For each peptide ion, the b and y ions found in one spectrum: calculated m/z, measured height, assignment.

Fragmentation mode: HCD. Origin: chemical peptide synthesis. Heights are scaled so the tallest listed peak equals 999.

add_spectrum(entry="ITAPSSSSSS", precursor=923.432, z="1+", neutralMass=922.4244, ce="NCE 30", mz_array=np.array([280.114, 286.176, 383.229, 454.178, 470.261, 541.210, 557.293, 638.263, 644.325, 709.300, 731.357, 810.348]), intensity_array=np.array([20, 10, 20, 50, 30, 30, 20, 999, 30, 290, 20, 20]), ann=["y3", "b3", "b4", "y5", "b5", "y6", "b6", "y7", "b7", "y8", "b8", "y9"])

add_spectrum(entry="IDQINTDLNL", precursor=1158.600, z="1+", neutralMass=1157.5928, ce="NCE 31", mz_array=np.array([229.118, 246.145, 357.177, 470.261, 575.304, 584.304, 685.352, 689.346, 800.378, 913.463, 1027.505]), intensity_array=np.array([120, 90, 999, 220, 30, 70, 70, 40, 160, 70, 50]), ann=["b2", "y2", "b3", "b4", "y5", "b5", "b6", "y6", "b7", "b8", "b9"])

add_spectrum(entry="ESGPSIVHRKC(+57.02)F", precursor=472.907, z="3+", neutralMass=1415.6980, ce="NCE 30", mz_array=np.array([166.086, 217.082, 326.117, 374.190, 423.724, 480.266, 523.782, 572.308, 600.819, 610.313, 626.317, 644.335, 747.372, 846.440, 959.524, 1046.556]), intensity_array=np.array([470, 60, 50, 190, 330, 310, 999, 719, 869, 60, 90, 260, 210, 140, 40, 50]), ann=["y1", "b2", "y2", "y5 2+", "y6 2+", "y7 2+", "y8 2+", "y9 2+", "y10 2+", "y4", "b11 2+", "y11 2+", "y5", "y6", "y7", "y8"])

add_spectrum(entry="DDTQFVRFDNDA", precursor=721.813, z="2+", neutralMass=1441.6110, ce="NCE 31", mz_array=np.array([205.082, 231.061, 332.109, 460.167, 607.236, 737.321, 836.390, 862.405, 983.458, 1009.474, 1111.517, 1124.501, 1212.564]), intensity_array=np.array([140, 509, 290, 140, 80, 609, 400, 140, 999, 110, 270, 160, 100]), ann=["y2", "b2", "b3", "b4", "b5", "y6", "y7", "b7", "y8", "b8", "y9", "b9", "y10"])

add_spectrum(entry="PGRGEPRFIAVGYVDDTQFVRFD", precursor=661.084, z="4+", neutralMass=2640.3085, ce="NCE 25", mz_array=np.array([134.045, 281.113, 342.179, 406.208, 413.232, 437.214, 456.732, 467.586, 500.609, 505.780, 536.283, 541.299, 590.833, 610.976, 619.344, 683.351, 700.875, 702.685, 750.401, 787.741, 807.923, 811.410, 865.436, 897.469, 912.457, 915.960, 979.990, 1027.484, 1053.524, 1142.511]), intensity_array=np.array([160, 110, 40, 50, 50, 400, 60, 130, 70, 40, 330, 190, 280, 340, 659, 559, 999, 80, 509, 320, 220, 290, 370, 80, 110, 180, 200, 60, 70, 130]), ann=["y1", "y2", "y5 2+", "y6 2+", "b12 3+", "y3", "y7 2+", "b13 3+", "b14 3+", "b9 2+", "y4", "b10 2+", "b11 2+", "b17 3+", "b12 2+", "y5", "b13 2+", "b19 3+", "b7", "b21 3+", "b15 2+", "y6", "b16 2+", "b8", "y7", "b17 2+", "b18 2+", "y8", "b19 2+", "y9"])